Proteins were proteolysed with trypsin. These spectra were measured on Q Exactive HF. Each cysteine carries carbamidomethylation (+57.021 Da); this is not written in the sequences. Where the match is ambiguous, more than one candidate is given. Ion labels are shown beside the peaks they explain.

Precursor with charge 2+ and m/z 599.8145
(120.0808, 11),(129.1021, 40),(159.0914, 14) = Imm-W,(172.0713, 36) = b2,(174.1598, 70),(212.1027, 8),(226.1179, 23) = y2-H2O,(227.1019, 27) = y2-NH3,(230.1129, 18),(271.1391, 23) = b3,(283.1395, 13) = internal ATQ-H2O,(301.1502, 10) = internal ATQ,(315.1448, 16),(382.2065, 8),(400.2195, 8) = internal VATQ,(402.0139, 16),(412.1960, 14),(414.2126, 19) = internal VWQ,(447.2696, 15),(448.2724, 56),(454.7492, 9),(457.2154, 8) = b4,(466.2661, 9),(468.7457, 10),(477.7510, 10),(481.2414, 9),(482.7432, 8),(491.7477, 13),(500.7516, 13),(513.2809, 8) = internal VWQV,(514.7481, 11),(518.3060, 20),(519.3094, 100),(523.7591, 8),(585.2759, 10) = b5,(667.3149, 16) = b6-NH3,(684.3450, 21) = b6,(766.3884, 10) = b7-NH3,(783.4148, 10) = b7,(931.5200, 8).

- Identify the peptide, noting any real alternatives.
  GNVWQVVATQP, probability 0.99